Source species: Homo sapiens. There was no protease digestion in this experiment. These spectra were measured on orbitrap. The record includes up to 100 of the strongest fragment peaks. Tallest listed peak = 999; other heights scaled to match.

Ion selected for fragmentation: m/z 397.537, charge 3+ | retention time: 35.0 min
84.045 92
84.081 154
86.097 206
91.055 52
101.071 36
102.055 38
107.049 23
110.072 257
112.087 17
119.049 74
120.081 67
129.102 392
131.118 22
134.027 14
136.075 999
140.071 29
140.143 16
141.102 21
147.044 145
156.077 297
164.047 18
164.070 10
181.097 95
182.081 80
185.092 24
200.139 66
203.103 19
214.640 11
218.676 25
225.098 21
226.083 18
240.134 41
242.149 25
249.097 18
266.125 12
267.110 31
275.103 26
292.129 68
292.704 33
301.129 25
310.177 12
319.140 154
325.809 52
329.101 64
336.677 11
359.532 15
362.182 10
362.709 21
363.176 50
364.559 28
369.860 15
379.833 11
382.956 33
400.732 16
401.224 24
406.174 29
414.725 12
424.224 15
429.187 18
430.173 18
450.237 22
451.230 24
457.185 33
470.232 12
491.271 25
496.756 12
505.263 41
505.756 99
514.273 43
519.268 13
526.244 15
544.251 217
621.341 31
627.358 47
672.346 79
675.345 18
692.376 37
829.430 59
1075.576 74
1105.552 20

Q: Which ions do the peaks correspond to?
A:
182.081 → y1 +Y
319.140 → y2 +H
544.251 → y4 +PQ
672.346 → y5 +K
336.677 → y5++
450.237 → y7++ +NI
514.273 → y8++ +Q
292.129 → b2 +YQ
406.174 → b3 +N
505.263 → b8++
164.070 → y1-H2O
301.129 → y2-H2O
429.187 → y3-H2O
430.173 → y3-NH3
526.244 → y4-H2O
505.756 → y8-NH3++
275.103 → b2-NH3
496.756 → b8-NH3++
266.125 → internal QH
363.176 → internal PQH
491.271 → internal KPQH
84.045 → Imm-Q-NH3
84.081 → Imm-K-NH3
86.097 → Imm-L/I
101.071 → Imm-Q
110.072 → Imm-H
136.075 → Imm-Y

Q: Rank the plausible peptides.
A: YQNIKPQHY (99%)

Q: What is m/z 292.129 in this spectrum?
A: The peak at m/z 292.129 comes from b2, that is, the first 2 residues (YQ), charge 1+.

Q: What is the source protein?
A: Prolyl endopeptidase-like (PREPL, Q4J6C6), residues 626 to 634.